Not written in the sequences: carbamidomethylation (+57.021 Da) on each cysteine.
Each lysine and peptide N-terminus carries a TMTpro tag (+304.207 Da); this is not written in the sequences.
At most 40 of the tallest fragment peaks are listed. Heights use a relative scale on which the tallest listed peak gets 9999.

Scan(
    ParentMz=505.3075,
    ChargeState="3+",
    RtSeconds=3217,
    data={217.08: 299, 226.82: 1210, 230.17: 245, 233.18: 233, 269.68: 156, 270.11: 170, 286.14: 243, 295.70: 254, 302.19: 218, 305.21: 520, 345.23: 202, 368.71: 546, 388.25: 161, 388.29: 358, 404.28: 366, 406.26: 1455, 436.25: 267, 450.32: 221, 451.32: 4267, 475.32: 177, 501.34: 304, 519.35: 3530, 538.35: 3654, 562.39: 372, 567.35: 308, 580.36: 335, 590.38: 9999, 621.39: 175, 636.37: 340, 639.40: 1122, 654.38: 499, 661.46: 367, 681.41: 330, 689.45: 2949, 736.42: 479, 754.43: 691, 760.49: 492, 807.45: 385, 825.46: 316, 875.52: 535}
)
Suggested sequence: TLAVADTSK
Chance of being right: 99%
Modified residues: only the fixed ones
Formula: C54[13C]14H118N12[15N]4O21
Explained intensity: 85%
Bonds covered: 8 of 8
From protein: RNA polymerase sigma factor (rp32, Q6MI57)
Neutral mass: 1512.901 Da
Identified fragments:
mz,ion
451.32,y1
538.35,y2
269.68,y2++
639.40,y3
754.43,y4
825.46,y5
406.26,b1
519.35,b2
590.38,b3
689.45,b4
760.49,b5
875.52,b6
621.39,y3-H2O
736.42,y4-H2O
368.71,y4-H2O++
807.45,y5-H2O
501.34,b2-H2O
562.39,a3
661.46,a4
217.08,int. DT
286.14,int. VAD
305.21,whole tag

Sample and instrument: The sample was obtained from Bdellovibrio bacteriovorus HD100. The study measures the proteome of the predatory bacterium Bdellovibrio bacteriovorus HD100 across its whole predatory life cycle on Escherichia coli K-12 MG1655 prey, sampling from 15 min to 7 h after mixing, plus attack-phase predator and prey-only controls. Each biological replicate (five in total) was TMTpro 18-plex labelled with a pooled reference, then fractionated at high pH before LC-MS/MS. Recorded for this sample: strain: HD100 and K-12 MG1655; material: cell pellet; genotype: wild type; medium: Ca/HEPES buffer. Protein cleavage by trypsin. Acquired on Orbitrap Fusion Lumos.